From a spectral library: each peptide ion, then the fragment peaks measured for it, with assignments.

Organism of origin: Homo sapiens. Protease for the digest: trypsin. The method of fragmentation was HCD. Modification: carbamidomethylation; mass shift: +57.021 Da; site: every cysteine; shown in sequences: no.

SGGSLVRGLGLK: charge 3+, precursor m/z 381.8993
- 110.071   19
- 117.066   44 "a2"
- 120.081   28
- 127.050   5 "b2-H2O"
- 129.102   93 "y1-H2O"
- 130.086   65 "y1-NH3"
- 132.102   4
- 136.075   18
- 145.060   43 "b2"
- 147.112   80 "y1"
- 157.061   4
- 157.133   4
- 159.091   6
- 160.042   6
- 166.061   4
- 173.128   6 "int. SL-CO"
- 184.071   5 "b3-H2O"
- 185.164   4
- 191.117   5
- 201.123   6 "int. SL"
- 202.082   10 "b3"
- 215.138   4
- 242.185   5 "y2-H2O"
- 243.134   4
- 251.102   6
- 251.149   4
- 260.196   32 "y2"
- 308.206   5
- 317.218   9 "y3"
- 325.211   6
- 364.124   8
- 371.205   4
- 371.749   13 "y7 2+"
- 428.293   13 "y8 2+"
- 449.274   6
- 449.524   5
- 460.251   6
- 471.806   21 "y9 2+"
- 472.277   8
- 483.305   4
- 487.326   4 "y5"
- 491.310   7 "y10-H2O 2+"
- 500.318   73 "y10 2+"
- 516.799   9
- 519.823   8 "y11-H2O 2+"
- 528.828   100 "y11 2+"
- 545.338   4
- 596.395   4
- 633.295   5
- 643.422   7 "y6"
- 649.325   5
- 683.415   7
- 712.439   5
- 725.463   6 "y7-NH3"
- 740.440   25
- 742.490   10 "y7"
- 768.501   4
- 796.486   4
- 797.461   24
- 825.526   14
- 853.524   20
- 855.562   5
- 882.553   17
- 910.541   23
Match probability: 99%

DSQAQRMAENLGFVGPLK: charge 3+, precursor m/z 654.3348
- 101.071   37 "imm. Q"
- 102.055   9 "imm. E"
- 104.053   5 "imm. M"
- 120.081   47 "imm. F"
- 129.066   5
- 129.102   23 "y1-H2O"
- 130.050   7
- 130.086   10 "y1-NH3"
- 147.113   18 "y1"
- 155.081   8 "int. GP"
- 173.128   8
- 175.071   21 "a2"
- 185.055   9 "b2-H2O"
- 200.139   7 "int. NL-CO"
- 202.082   6
- 203.066   13 "b2"
- 216.097   6 "int. SQ"
- 226.082   6 "int. EN-H2O"
- 228.134   5 "int. NL"
- 244.092   6 "int. EN"
- 268.166   5 "int. GPL"
- 313.114   16 "b3-H2O"
- 315.130   4 "int. AEN"
- 331.124   10 "b3"
- 339.238   6 "y3-H2O"
- 343.664   8 "b6 2+"
- 357.249   21 "y3"
- 371.186   7
- 401.178   7
- 402.160   8 "b4"
- 414.270   60 "y4"
- 509.224   5 "b9 2+"
- 513.339   29 "y5"
- 514.261   9
- 566.245   5 "b10 2+"
- 580.979   5
- 596.387   7
- 622.788   9 "b11 2+"
- 642.319   10
- 649.859   5
- 650.107   6
- 660.408   20 "y6"
- 686.322   13 "b6"
- 716.393   9 "y13 2+"
- 717.428   100 "y7"
- 730.327   5
- 770.377   10
- 771.909   7 "y14-NH3 2+"
- 780.421   16 "y14 2+"
- 801.364   9
- 807.428   14 "y15-NH3 2+"
- 815.938   41 "y15 2+"
- 817.352   7
- 830.512   15 "y8"
- 871.462   10 "y16-NH3 2+"
- 879.967   11 "y16 2+"
- 888.397   13 "b8"
- 895.456   5
- 944.556   14 "y9"
- 1017.440   18 "b9"
- 1042.519   6
- 1043.522   6
- 1073.596   7 "y10"
- 1131.483   24 "b10"
Match probability: 99%